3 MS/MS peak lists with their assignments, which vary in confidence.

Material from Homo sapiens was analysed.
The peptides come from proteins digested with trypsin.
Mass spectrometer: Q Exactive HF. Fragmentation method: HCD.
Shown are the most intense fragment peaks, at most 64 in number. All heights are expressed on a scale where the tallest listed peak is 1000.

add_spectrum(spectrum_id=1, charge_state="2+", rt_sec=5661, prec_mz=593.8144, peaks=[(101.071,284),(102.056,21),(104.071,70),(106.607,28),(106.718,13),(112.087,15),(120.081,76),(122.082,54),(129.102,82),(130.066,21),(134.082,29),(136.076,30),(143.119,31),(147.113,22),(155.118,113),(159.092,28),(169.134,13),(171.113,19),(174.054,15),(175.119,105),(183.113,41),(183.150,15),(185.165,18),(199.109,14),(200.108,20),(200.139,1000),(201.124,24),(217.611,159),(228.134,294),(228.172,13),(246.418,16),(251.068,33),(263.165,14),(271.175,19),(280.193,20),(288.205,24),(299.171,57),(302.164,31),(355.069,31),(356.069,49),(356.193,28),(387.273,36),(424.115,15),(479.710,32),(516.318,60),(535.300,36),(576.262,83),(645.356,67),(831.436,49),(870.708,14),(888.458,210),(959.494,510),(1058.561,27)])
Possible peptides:
  (cam)-AVAGWEEVLR - probable
Calculated mass: 1185.6142 Da
Intensity explained: 70%
Marked peaks: 101.071 [a1], 102.056 [imm(E)], 112.087 [imm(R-17)], 143.119 [internal VA-28], 159.092 [imm(W)], 171.113 [internal VA], 175.119 [y1], 200.139 [a2], 228.134 [b2], 271.175 [a3], 288.205 [y2], 299.171 [b3], 356.193 [b4], 387.273 [y3], 516.318 [y4], 645.356 [y5], 831.436 [y6], 888.458 [y7], 959.494 [y8], 1058.561 [y9]

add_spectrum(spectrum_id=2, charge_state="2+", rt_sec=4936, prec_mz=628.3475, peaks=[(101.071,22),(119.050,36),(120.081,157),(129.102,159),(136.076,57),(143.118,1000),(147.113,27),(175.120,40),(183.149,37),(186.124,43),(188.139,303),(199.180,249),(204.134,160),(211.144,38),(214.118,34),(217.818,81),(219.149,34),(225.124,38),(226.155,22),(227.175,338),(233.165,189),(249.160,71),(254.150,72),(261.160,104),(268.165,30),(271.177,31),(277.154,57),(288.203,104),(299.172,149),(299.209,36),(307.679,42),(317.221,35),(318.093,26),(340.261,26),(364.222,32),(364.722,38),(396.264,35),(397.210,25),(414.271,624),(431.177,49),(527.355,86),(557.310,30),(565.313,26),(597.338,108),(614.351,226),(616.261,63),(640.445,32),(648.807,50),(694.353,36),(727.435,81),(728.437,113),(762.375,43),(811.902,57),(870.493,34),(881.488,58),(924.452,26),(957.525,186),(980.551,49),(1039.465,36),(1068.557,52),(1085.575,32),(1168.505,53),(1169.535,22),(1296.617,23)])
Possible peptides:
  (cam)-LQSDDILPLGK - probable
Calculated mass: 1254.6820 Da
Intensity explained: 57%
Marked peaks: 101.071 [imm(Q)], 129.102 [y1-18], 143.118 [a1], 147.113 [y1], 183.149 [internal LP-28], 186.124 [y2-18], 199.180 [internal IL-28], 204.134 [y2], 211.144 [internal LP], 227.175 [internal IL], 268.165 [internal PLG], 271.177 [a2], 299.172 [b2], 299.209 [y3-18], 317.221 [y3], 318.093 [internal SDD], 414.271 [y4], 431.177 [internal SDDI], 527.355 [y5], 616.261 [b5], 640.445 [y6], 870.493 [y8], 957.525 [y9], 1068.557 [y10-17], 1085.575 [y10]

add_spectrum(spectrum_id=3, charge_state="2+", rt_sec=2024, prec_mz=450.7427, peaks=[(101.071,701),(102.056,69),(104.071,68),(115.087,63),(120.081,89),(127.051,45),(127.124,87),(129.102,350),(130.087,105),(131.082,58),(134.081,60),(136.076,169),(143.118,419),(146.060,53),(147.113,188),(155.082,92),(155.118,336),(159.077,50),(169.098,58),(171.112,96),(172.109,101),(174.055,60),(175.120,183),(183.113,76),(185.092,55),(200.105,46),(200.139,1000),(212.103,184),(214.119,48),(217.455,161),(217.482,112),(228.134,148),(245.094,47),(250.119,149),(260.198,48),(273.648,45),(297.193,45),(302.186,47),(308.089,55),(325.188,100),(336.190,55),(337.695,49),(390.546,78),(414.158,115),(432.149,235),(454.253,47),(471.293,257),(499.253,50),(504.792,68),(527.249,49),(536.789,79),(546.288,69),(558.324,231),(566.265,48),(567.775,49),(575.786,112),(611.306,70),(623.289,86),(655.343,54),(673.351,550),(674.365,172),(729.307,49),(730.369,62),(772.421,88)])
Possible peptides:
  (cam)-AVDSPNIK - likely
Marked peaks: 101.071 [a1], 129.102 [y1-18], 130.087 [y1-17], 147.113 [y1], 185.092 [internal SP], 200.139 [a2], 212.103 [internal PN], 228.134 [b2], 260.198 [y2], 325.188 [internal PNI], 471.293 [y4], 499.253 [a5], 527.249 [b5], 558.324 [y5], 655.343 [y6-18], 673.351 [y6], 772.421 [y7]